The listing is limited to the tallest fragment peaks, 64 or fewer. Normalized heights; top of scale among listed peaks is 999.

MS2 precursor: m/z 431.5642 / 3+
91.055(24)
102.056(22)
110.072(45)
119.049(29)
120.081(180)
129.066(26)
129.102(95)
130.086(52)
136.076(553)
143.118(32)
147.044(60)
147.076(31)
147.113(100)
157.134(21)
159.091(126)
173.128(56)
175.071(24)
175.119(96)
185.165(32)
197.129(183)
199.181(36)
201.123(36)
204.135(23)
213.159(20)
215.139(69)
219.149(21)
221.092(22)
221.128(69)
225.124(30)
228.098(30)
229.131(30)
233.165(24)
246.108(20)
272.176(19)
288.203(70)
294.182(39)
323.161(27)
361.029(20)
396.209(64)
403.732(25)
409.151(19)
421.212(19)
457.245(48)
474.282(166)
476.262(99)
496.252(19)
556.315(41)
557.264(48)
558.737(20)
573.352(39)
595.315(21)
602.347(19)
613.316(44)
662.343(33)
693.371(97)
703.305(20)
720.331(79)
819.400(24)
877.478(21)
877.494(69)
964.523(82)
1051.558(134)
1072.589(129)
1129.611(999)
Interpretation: YGLRDDVWLR
Match probability: 0.99
Alternative assignments: -
Modified residues: none
Molecular formula: C59H89N17O16
Monoisotopic mass: 1291.6673 Da
Precursor mass error: +2.7 ppm
Share of listed intensity explained: 49%
Precursor neutral mass: 1291.671 Da
Order not shown by the fragments: L3-D6
Peak assignments:
y9 1129.611
imm(Y) 136.076
y3 474.282
y8 1072.589
imm(W) 159.091
y1 175.119
b6 720.331
y2 288.203
y4 573.352
y3-17^2+ 229.131
b7 819.400
b2 221.092
b6-17 703.305

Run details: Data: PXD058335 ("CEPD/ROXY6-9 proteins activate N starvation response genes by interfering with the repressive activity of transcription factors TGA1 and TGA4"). The origin of the sample is Arabidopsis thaliana. Experimental condition: strain: Col-0; material: root; treatment: biotin 150 µM, 1 h; extract: streptavidin pull-down of biotinylated proteins. Digestion protease: trypsin. Spectra were acquired on Q Exactive HF. Fragment m/z values are singly charged equivalents where a charge could be assigned, and as recorded otherwise.